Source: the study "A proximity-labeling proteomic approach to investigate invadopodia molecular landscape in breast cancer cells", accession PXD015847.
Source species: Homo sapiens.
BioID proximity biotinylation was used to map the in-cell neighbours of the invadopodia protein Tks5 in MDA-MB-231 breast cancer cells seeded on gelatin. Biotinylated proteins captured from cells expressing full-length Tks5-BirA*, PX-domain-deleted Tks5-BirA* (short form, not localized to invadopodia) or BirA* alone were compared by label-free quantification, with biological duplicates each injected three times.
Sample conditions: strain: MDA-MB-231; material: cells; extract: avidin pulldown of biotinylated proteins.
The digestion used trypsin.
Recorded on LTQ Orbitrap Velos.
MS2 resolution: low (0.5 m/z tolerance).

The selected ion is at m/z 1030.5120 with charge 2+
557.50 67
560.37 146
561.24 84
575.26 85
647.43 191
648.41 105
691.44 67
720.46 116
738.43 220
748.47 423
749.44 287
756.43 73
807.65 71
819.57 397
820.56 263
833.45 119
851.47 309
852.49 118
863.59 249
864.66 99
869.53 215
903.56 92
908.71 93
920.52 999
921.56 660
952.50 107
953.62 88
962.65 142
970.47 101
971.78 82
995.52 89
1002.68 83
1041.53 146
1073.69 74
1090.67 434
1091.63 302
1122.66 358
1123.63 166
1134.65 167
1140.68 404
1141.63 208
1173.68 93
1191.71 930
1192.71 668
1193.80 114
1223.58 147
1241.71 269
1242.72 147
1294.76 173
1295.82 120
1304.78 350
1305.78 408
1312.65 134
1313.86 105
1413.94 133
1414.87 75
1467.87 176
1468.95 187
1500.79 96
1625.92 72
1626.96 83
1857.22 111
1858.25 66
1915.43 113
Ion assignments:
ion	m/z
y4	560.37
y5 +S	647.43
y6 +T	748.47
y7 +A	819.57
y8 +T	920.52
y10 +AV	1090.67
y11 +T	1191.71
y12 +I	1304.78
y13 +Y	1467.87
y15 +GT	1625.92
b7	756.43
b8 +I	869.53
b9 +T	970.47
b10 +A	1041.53
b11 +V	1140.68
b12 +T	1241.71
b13 +A	1312.65
b15 +TS	1500.79
y8-NH3	903.56
y10-NH3	1073.69
y11-H2O	1173.68
b6-H2O	575.26
b7-H2O	738.43
b8-H2O	851.47
b9-H2O	952.50
b11-H2O	1122.66
b13-H2O	1294.76
y5+i	648.41
y7+i	820.56
b8-H2O+i	852.49
y8+i	921.56
y10+i	1091.63
b11-H2O+i	1123.63
b11+i	1141.63
y11+i	1192.71
b12+i	1242.72
b13-H2O+i	1295.82
y13+i	1468.95
y15+i	1626.96
Putative peptide: GEFTGTYITAVTATSNE(+57.02)IK
Estimated confidence: moderate, 65%
Measured neutral mass: 2059.009 Da